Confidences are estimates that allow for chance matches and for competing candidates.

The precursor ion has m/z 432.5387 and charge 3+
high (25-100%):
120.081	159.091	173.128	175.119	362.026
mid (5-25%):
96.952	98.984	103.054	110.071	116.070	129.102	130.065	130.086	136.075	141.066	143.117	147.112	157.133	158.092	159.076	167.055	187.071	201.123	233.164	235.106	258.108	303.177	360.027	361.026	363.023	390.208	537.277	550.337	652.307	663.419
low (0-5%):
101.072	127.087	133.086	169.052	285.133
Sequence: ADAIWSDFSQR
ID confidence: confident, 99%
PTMs: none; Theoretical neutral mass: 1294.5942 Da; Residues the ladder does not order: A1-D2, I4-S6
Annotated peaks:
imm(F)	120.081
y1	175.119
imm(W)	159.091
y3	390.208
b3	258.108
b2	187.071
y4	537.277
y1-NH3	158.092
int FS	235.106
a2	159.076
y2	303.177
y5	652.307
imm(Q)	101.072

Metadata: Enzymatic digestion was performed using trypsin. Spectra were acquired by HCD fragmentation.